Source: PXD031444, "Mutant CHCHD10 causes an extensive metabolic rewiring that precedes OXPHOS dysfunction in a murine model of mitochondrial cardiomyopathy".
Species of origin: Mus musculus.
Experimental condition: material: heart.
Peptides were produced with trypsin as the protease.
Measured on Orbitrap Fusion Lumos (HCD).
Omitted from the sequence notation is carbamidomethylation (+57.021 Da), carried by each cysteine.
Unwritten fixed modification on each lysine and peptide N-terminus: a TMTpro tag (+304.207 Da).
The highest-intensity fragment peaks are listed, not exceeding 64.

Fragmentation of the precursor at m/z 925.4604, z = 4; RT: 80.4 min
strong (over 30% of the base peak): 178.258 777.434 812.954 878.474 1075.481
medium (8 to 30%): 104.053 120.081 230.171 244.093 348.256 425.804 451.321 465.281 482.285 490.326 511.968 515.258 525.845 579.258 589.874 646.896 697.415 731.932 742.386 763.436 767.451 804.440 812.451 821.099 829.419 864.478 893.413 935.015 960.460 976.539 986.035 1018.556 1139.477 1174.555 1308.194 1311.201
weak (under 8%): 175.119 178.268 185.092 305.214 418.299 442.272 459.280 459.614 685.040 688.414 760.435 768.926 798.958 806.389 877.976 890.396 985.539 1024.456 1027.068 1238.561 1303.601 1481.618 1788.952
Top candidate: LKEAQNTCAMLTTFNEVDMSNIQEM(ox)R, firm
Explained intensity: 66%
Backbone bonds with an ion: 19 of 25
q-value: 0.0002
Protein match: Dihydrolipoyllysine-residue succinyltransferase component of 2-oxoglutarate dehydrogenase complex, mitochondrial (Dlst, Q9D2G2)
Position in protein: 239-264
Protein's organism: Mus musculus
Stretches of unproven order: T13-E16, N21-I22, Q23-M25
What each peak is:
104.053,M immonium
120.081,F immonium
175.119,y1
244.093,internal NE
305.214,tag ion
418.299,b1
425.804,b2 2+
490.326,b3 2+
515.258,y4-CH4SO
525.845,b4 2+
579.258,y4
589.874,b5 2+
646.896,b6 2+
688.414,b7-H2O 2+
697.415,b7 2+
742.386,y6-CH4SO
768.926,b8-NH3 2+
777.434,b8 2+
804.440,b9-NH3 2+
806.389,y6
812.954,b9 2+
829.419,y7-CH4SO
878.474,b10 2+
893.413,y7
935.015,b11 2+
960.460,y8-CH4SO
976.539,b12-H2O 2+
985.539,b12 2+
986.035,b12 2+ M+1
1024.456,y8
1075.481,y9-CH4SO
1139.477,y9
1174.555,y10-CH4SO
1238.561,y10
1303.601,y11-CH4SO